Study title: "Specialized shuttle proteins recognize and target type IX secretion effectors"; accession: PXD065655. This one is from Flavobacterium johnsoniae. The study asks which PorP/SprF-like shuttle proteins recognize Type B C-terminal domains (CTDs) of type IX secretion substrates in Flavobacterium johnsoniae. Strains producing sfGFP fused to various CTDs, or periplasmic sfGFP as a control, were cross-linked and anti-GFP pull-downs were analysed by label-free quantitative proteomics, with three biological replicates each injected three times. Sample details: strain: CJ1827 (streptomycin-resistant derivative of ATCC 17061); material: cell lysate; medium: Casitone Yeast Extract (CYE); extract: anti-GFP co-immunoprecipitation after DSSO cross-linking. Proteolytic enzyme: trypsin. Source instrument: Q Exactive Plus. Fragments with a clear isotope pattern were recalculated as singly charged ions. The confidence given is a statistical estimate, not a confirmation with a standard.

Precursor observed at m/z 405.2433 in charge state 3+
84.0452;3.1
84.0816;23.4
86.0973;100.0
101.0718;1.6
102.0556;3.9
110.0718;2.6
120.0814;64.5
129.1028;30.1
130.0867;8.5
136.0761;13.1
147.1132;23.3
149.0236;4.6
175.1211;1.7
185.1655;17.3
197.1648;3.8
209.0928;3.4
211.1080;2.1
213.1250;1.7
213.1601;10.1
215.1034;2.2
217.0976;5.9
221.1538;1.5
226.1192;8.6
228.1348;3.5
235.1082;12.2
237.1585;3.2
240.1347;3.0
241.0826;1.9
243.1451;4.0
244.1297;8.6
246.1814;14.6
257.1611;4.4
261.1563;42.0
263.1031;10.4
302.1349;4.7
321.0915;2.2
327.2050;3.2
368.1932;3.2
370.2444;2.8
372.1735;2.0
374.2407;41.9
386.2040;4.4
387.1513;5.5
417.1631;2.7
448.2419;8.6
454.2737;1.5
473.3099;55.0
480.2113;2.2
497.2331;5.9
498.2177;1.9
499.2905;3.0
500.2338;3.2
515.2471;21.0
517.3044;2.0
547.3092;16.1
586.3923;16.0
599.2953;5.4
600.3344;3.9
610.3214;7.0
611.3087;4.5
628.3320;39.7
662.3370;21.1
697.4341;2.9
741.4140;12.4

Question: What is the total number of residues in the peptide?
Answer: 10 residues.

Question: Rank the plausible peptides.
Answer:
#1 KQEELLVLNK (near certain)

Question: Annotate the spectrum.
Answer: 84.05 is Imm-E-H2O; 84.08 is Imm-K-NH3; 86.10 is Imm-L/I; 101.07 is Imm-Q; 102.06 is Imm-E; 129.10 is y1-H2O; 130.09 is y1-NH3; 147.11 is y1; 185.17 is int. LV-CO; 213.16 is int. LV; 228.13 is int. LN; 237.16 is y4²⁺; 240.13 is b2-NH3; 243.15 is y2-H2O; 244.13 is y2-NH3; 257.16 is b2; 261.16 is y2; 327.21 is int. VLN; 368.19 is b3-H2O; 374.24 is y3; 386.20 is b3; 387.15 is int. QEE; 473.31 is y4; 497.23 is b4-H2O; 498.22 is b4-NH3; 500.23 is int. QEEL; 515.25 is b4; 586.39 is y5; 600.33 is a5; 610.32 is b5-H2O; 611.31 is b5-NH3; 628.33 is b5; 741.41 is b6

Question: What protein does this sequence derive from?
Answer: Outer membrane protein TolC (SAMN05444388_101684, A0A1M5H402), residues 263 to 272.

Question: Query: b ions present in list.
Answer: b2, b3, b4, b5 and b6.

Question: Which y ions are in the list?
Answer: y1, y2, y3, y4 and y5.

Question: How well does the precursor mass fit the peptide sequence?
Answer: Expected m/z 405.2432; deviation +0.2 ppm.